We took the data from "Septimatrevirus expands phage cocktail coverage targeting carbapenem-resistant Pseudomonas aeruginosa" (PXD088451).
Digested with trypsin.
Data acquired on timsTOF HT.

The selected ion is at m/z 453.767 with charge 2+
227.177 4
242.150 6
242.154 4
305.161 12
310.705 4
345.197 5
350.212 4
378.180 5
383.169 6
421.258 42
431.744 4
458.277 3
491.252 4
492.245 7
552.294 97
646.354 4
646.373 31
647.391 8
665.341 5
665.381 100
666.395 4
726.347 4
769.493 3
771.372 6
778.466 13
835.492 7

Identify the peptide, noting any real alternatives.
1) AGLLMVFR: 0.99

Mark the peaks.
421.258 y3 | 552.294 y4 | 665.381 y5 | 778.466 y6 | 835.492 y7 | 242.150 b3 | 305.161 y2-NH3 | 227.177 int(LL)

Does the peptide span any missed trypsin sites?
None were missed.

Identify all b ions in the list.
b3.

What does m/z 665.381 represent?
For m/z 665.381, the assignment is y5: the last 5 residues (LMVFR), charge 1+.